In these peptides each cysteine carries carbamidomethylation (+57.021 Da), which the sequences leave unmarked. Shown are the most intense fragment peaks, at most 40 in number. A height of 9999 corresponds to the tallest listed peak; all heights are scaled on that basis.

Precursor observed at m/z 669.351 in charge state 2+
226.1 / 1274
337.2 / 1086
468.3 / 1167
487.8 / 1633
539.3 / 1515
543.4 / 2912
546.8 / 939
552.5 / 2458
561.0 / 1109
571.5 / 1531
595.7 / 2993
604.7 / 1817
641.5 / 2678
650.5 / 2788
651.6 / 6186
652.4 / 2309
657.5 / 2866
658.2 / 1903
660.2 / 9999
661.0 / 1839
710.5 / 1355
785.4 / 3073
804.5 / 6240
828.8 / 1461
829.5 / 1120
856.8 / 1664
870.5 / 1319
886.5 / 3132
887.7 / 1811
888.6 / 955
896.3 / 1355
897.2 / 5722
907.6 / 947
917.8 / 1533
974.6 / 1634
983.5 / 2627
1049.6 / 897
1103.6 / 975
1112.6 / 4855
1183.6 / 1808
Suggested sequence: FSEGLHQAIEAK[Label:13C(6)15N(2)], 0.99
Intensity explained: 43% | Bond coverage: 8 of 11 | Source protein: Protein translocase subunit SecA 1 (secA1, A6QF62) | Observed mass: 1336.687 Da | Order taken from the database: F1-S2, G4-L5, H6-Q7
Fragment annotation: y2 226.1; y3-H2O 337.2; y4 468.3; y9++ 487.8; y5 539.3; y10-H2O++ 543.4; y10++ 552.5; precursor-H2O++ 660.2; y7 804.5; b8 870.5; y9 974.6; b9 983.5; y10 1103.6; b10 1112.6; b11 1183.6

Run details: The sample material stems from Staphylococcus aureus subsp. aureus str. Newman. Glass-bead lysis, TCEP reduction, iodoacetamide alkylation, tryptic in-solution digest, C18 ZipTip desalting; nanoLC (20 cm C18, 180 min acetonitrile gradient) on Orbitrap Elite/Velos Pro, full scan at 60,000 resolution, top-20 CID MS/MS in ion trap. The sample: strain: Newman; material: cells; medium: chemically defined medium without methionine; treatment: methionine addition after methionine deprivation; dose: 10 mM methionine. Enzymatic digestion was performed using trypsin. MS2 resolution: low (0.5 m/z tolerance).